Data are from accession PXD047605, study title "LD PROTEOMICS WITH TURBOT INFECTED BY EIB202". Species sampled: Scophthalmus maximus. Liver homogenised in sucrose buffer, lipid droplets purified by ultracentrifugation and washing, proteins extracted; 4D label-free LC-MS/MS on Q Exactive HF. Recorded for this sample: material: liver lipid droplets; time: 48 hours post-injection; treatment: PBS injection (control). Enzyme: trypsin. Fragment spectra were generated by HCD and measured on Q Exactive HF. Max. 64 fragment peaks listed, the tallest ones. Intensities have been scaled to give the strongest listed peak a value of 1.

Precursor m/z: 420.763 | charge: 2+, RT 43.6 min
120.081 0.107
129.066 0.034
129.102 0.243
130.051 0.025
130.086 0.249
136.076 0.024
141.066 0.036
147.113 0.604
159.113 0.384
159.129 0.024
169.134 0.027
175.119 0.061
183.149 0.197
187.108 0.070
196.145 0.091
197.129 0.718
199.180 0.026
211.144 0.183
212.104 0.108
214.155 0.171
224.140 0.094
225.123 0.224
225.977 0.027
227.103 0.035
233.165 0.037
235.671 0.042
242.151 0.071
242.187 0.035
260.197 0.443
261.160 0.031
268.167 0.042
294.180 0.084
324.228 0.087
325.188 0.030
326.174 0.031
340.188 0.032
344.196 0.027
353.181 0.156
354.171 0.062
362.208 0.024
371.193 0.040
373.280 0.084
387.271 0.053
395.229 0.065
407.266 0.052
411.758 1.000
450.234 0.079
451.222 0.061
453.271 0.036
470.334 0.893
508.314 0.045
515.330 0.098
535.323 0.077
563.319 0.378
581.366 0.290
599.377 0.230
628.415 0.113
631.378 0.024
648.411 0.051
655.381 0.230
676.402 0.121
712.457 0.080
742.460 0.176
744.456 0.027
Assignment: (cam)-ALEPILK
Confidence: likely
Next best: n/a
Fragment matches:
129.066 b1
129.102 y1-H2O
130.086 y1-NH3
147.113 y1
183.149 int PI-CO
211.144 int PI
214.155 a2
224.140 b2-H2O
227.103 int EP
235.671 y4^2
242.151 b2
242.187 y2-H2O
260.197 y2
324.228 int PIL
340.188 int LEP
353.181 b3-H2O
371.193 b3
373.280 y3
411.758 p-H2O^2
450.234 b4-H2O
453.271 int LEPI
470.334 y4
563.319 b5-H2O
581.366 y5-H2O
599.377 y5
676.402 b6-H2O
712.457 y6